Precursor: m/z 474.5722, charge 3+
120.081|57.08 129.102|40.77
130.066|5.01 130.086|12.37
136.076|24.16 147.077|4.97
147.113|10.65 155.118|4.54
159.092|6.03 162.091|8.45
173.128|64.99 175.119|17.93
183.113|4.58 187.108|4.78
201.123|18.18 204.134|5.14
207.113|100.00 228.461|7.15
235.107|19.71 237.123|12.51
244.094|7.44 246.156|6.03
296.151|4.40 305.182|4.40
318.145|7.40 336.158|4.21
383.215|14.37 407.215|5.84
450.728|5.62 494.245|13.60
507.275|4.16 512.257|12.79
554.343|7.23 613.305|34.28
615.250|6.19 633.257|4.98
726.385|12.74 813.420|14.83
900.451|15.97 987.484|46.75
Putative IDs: {"SFTVSSSLTEHAR": "confident"}
Modified residues: none
Monoisotopic mass: 1420.6947 Da
Precursor mass error: +0.1 ppm
Share of listed intensity explained: 73%
Bond coverage: 11 of 12
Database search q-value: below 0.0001
Stretches of unproven order: S1-F2
What each peak is: a(2) (207.113); TV-CO internal (173.128); imm(F) (120.081); y(9) (987.484); y(5) (613.305); b(2) (235.107); TV internal (201.123); y(1) (175.119); y(8) (900.451); y(7) (813.420); y(3) (383.215); y(9) 2+ (494.245); y(4) (512.257); y(6) (726.385); b(3)-H2O (318.145); y(2) (246.156); y(7) 2+ (407.215); y(8) 2+ (450.728); VS internal (187.108); TV-H2O internal (183.113); b(3) (336.158)

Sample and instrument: Taxon: Homo sapiens. Recorded for this sample: strain: HEK-293T; material: nuclear extract; extract: mNeonGreen-Trap immunoprecipitation. The digesting enzyme was trypsin. Instrument: Orbitrap Exploris 480 (fragmentation by HCD).